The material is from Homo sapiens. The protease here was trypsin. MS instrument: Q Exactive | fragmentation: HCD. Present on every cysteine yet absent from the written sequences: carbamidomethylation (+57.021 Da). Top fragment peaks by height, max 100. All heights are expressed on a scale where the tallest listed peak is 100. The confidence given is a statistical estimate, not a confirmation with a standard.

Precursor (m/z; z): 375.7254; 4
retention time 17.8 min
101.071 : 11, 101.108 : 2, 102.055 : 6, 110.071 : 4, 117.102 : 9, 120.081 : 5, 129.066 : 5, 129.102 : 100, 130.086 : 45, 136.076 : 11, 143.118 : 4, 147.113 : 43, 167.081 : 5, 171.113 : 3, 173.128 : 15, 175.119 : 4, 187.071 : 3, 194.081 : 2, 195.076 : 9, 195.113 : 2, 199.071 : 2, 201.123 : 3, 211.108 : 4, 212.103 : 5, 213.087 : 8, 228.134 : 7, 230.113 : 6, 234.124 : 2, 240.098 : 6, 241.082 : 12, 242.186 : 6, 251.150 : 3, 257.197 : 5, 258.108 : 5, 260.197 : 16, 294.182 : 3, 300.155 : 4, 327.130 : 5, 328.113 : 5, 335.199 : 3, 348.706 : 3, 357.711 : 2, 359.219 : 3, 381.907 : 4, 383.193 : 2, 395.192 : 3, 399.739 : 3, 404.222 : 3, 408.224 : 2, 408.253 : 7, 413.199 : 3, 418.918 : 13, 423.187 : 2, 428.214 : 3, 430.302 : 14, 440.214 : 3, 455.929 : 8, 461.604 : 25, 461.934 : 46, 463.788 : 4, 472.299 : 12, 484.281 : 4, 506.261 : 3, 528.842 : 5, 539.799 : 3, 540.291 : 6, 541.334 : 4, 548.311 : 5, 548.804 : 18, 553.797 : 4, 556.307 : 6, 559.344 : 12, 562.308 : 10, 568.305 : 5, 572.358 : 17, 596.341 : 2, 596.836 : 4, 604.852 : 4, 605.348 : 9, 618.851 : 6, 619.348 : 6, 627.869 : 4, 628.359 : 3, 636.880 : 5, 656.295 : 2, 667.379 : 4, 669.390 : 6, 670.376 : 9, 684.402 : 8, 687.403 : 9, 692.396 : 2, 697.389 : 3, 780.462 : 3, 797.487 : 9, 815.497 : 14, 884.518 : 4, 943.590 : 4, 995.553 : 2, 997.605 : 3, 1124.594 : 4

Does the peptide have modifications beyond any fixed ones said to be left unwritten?
Modifications to report: none.

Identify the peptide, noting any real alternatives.
VQESLKKQEGLLK
Certainty: almost certain

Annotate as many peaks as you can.
147.113 [y1] | 260.197 [y2] | 430.302 [y4] | 559.344 [y5] | 687.403 [y6] | 815.497 [y7] | 408.253 [y7²⁺] | 943.590 [y8] | 472.299 [y8²⁺] | 528.842 [y9²⁺] | 572.358 [y10²⁺] | 381.907 [y10³⁺] | 636.880 [y11²⁺] | 228.134 [b2] | 129.102 [y1-H2O] | 130.086 [y1-NH3] | 242.186 [y2-H2O] | 541.334 [y5-H2O] | 669.390 [y6-H2O] | 670.376 [y6-NH3] | 335.199 [y6-H2O²⁺] | 797.487 [y7-H2O] | 399.739 [y7-NH3²⁺] | 463.788 [y8-NH3²⁺] | 627.869 [y11-H2O²⁺] | 692.396 [y12-NH3²⁺] | 211.108 [b2-NH3] | 667.379 [b6-H2O] | 300.155 [EGL internal] | 428.214 [QEGL internal] | 101.071 [Imm-Q] | 101.108 [Imm-K] | 102.055 [Imm-E]

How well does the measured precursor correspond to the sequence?
The calculated m/z is 375.7252, so the error is +0.4 ppm.

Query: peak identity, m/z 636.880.
The annotation at m/z 636.880 is y11²⁺, which stands for the last 11 residues (ESLKKQEGLLK), charge 2+.